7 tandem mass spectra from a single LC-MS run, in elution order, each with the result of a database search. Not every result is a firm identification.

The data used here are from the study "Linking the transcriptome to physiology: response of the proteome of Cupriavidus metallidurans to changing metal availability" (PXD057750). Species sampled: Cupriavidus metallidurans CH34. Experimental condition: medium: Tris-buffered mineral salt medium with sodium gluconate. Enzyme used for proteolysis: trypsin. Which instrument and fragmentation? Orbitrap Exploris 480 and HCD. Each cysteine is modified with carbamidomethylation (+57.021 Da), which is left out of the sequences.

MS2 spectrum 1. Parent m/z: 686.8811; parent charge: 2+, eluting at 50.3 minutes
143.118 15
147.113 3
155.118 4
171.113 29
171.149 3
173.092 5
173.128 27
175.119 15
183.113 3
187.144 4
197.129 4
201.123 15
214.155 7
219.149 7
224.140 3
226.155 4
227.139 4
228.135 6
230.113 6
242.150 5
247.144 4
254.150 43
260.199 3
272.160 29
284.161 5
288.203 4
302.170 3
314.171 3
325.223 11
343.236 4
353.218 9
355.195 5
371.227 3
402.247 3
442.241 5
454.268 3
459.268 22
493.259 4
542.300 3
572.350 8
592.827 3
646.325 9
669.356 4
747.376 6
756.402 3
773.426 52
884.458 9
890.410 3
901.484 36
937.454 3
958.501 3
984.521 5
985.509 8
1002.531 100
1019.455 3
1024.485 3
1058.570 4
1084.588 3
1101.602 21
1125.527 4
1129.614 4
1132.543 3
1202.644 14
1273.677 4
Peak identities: 175.119 y1; 288.203 y2; 402.247 y3; 459.268 y4; 572.350 y5; 773.426 y7; 901.484 y8; 1002.531 y9; 1101.602 y10; 1202.644 y11; 1273.677 y12; 171.113 b2; 272.160 b3; 371.227 b4; 442.241 y4-NH3; 756.402 y7-NH3; 884.458 y8-NH3; 984.521 y9-H2O; 985.509 y9-NH3; 493.259 y9-NH3^2; 542.300 y10-H2O^2; 592.827 y11-H2O^2; 254.150 b3-H2O; 353.218 b4-H2O; 454.268 b5-H2O; 669.356 b7-H2O; 143.118 a2; 343.236 a4; 173.092 internal AT; 173.128 internal TV-CO; 183.113 internal TV-H2O; 201.123 internal TV; 228.135 internal NI; 230.113 internal TQ; 284.161 internal TVT-H2O; 302.170 internal TVT
Assignment: VATVTQSNIGNLR
Estimated probability: 99%
Molecular formula: C57H101N19O20; Calculated monoisotopic mass: 1371.7470 Da; Share of listed intensity explained: 81%; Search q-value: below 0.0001; Measured neutral mass: 1371.748 Da; Order not fixed by the main ion series: S7-N8

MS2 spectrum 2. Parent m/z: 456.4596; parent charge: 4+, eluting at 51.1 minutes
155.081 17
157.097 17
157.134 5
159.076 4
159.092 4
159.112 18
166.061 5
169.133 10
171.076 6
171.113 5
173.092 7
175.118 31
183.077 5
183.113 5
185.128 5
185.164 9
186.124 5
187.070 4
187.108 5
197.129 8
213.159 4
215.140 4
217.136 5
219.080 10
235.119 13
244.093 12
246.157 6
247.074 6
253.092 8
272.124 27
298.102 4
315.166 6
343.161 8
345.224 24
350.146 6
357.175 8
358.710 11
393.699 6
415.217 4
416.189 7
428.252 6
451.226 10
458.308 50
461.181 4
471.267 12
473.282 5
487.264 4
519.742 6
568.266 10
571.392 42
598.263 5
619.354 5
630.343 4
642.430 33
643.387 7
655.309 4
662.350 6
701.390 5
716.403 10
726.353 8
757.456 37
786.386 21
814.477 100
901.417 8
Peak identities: 175.118 y1; 451.226 y3; 786.386 y6; 393.699 y6^2; 901.417 y7; 519.742 y8^2; 568.266 y9^2; 183.077 b2-H2O; 298.102 b3-H2O; 173.092 a2
Assignment: EADMLQPHDPTHFER
Estimated probability: 90%
Molecular formula: C78H115N23O26S; Calculated monoisotopic mass: 1821.8104 Da; Share of listed intensity explained: 14%; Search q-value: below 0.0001; Measured neutral mass: 1821.809 Da; Order not fixed by the main ion series: E1-Q6, P10-H12, F13-E14
Further peaks fit a co-eluting peptide: VGDALIVAR/2 at m/z 457.28, with 157.097 b2; 246.157 y2; 272.124 b3; 343.161 b4; 345.224 y3; 458.308 y4; 571.392 y5; 642.430 y6; 757.456 y7; 814.477 y8

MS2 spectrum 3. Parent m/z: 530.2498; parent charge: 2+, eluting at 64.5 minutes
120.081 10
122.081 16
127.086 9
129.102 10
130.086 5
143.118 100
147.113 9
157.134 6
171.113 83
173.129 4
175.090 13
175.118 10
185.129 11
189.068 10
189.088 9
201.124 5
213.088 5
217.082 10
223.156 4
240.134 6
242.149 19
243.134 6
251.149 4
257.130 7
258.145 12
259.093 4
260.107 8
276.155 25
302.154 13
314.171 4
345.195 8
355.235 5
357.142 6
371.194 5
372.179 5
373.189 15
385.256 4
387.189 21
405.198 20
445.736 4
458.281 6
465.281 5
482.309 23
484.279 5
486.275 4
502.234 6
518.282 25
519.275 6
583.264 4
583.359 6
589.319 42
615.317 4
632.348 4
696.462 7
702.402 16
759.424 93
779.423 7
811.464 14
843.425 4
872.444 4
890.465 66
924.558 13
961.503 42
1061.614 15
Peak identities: 175.118 y1; 583.264 y4; 843.425 y6; 217.082 b2; 632.348 y5-CH4SO; 779.423 y6-CH4SO; 189.088 a2; 120.081 imm. F
Assignment: SEFLFM[+15.9949]NR
Estimated probability: 85%
Molecular formula: C47H70N12O14S; Calculated monoisotopic mass: 1058.4855 Da; Share of listed intensity explained: 6%; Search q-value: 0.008; Measured neutral mass: 1058.485 Da; Order not fixed by the main ion series: S1-E2, F3-L4, F5-N7
Further peaks fit a co-eluting peptide: VAMGLALEEK/2 at m/z 530.79, with 147.113 y1; 171.113 b2; 276.155 y2; 302.154 b3; 405.198 y3; 518.282 y4; 589.319 y5; 702.402 y6; 759.424 y7; 890.465 y8; 961.503 y9

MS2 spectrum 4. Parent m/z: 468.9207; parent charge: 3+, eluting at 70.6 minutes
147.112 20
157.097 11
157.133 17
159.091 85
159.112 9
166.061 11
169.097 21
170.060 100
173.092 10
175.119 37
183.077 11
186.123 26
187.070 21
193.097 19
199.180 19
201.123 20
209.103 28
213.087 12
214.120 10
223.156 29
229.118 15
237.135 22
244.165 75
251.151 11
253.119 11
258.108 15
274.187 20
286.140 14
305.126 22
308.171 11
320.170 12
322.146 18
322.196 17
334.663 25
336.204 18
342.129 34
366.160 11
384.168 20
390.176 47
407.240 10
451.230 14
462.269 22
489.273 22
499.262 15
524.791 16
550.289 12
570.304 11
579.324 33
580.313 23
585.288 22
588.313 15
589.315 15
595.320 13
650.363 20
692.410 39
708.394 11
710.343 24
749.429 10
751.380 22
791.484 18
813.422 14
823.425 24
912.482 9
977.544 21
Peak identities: 175.119 y1; 451.230 y3; 579.324 y4; 692.410 y5; 791.484 y6; 977.544 y8; 489.273 y8^2; 524.791 y9^2; 589.315 y10^2; 580.313 y10-H2O^2
Assignment: AGVEAGEVIKEFR
Estimated probability: 99%
Molecular formula: C62H101N17O20; Calculated monoisotopic mass: 1403.7409 Da; Share of listed intensity explained: 17%; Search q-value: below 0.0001; Measured neutral mass: 1403.740 Da; Order not fixed by the main ion series: A1-V3, G6-E7, E11-F12

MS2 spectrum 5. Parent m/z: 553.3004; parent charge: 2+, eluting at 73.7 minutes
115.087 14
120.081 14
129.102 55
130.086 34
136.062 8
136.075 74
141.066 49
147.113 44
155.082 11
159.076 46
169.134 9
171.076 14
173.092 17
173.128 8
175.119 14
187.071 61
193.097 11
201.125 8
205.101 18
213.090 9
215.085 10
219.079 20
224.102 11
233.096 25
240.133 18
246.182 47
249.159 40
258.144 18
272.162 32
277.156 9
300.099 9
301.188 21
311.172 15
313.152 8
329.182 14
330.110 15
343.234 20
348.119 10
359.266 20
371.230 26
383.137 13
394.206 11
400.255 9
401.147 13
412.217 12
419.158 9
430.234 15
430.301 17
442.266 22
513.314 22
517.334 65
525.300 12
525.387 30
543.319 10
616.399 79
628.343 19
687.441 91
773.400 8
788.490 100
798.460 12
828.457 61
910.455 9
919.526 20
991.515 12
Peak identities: 147.113 y1; 246.182 y2; 359.266 y3; 430.301 y4; 517.334 y5; 616.399 y6; 687.441 y7; 788.490 y8; 919.526 y9; 187.071 b2; 419.158 b4; 129.102 y1-H2O; 130.086 y1-NH3; 300.099 b3-H2O; 401.147 b4-H2O; 159.076 a2; 155.082 internal TA-H2O; 173.092 internal TA; 205.101 internal MT-CO; 215.085 internal MT-H2O; 233.096 internal MT; 240.133 internal AVS-H2O; 258.144 internal AVS; 272.162 internal TAV; 329.182 internal AVSA; 330.110 internal DMT-H2O; 348.119 internal DMT; 371.230 internal VSAL
Assignment: ADMTAVSALVK
Estimated probability: 99%
Molecular formula: C47H84N12O16S; Calculated monoisotopic mass: 1104.5849 Da; Share of listed intensity explained: 59%; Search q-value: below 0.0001; Measured neutral mass: 1104.586 Da; Order not fixed by the main ion series: A1-D2

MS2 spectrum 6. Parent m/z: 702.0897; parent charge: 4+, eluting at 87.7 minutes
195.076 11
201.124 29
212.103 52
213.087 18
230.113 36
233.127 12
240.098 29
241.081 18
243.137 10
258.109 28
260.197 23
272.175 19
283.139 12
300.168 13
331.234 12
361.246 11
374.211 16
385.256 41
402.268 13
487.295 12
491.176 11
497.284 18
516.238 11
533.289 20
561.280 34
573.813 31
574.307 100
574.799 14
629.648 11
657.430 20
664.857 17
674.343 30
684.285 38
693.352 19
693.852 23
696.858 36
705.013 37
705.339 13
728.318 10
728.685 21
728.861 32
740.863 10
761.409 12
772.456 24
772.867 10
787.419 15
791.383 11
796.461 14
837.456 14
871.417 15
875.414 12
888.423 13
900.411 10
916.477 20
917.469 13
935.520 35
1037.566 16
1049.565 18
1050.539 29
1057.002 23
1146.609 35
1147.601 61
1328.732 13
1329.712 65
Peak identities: 561.280 y5; 728.861 y14^2; 674.343 b6; 787.419 b7; 916.477 b8; 300.168 y3-NH3; 497.284 y5-CH4SO; 796.461 y8-CH4SO; 696.858 y14-CH4SO^2; 871.417 y17-NH3^2; 283.139 b3-H2O
Assignment: DGKPYLLEMNTSPGM[+15.9949]TGHSLVPM[+15.9949]AAR
Estimated probability: 55%
Not ruled out: DGKPYLLEM[+15.9949]NTSPGMTGHSLVPM[+15.9949]AAR (prob. 5%)
Localization is not certain.
Measured neutral mass: 2804.330 Da

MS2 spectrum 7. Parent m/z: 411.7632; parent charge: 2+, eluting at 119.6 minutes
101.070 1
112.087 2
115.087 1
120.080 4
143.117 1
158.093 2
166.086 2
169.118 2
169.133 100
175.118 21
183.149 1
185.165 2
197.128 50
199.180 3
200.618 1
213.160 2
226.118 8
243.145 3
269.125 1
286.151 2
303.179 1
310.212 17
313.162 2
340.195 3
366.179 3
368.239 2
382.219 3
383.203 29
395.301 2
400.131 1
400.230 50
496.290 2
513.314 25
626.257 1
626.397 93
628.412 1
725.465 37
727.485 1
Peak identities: 175.118 y1; 303.179 y3; 400.230 y4; 200.618 y4^2; 513.314 y5; 213.160 b2; 310.212 b3; 158.093 y1-NH3; 286.151 y3-NH3; 382.219 y4-H2O; 383.203 y4-NH3; 496.290 y5-NH3; 185.165 a2; 226.118 internal PAG; 112.087 imm. R-NH3
Assignment: VLPLPAGR
Estimated probability: 65%
Not ruled out: VLPPLAGR (prob. 10%)
The peaks leave doubt about the order of one residue pair.
Measured neutral mass: 821.512 Da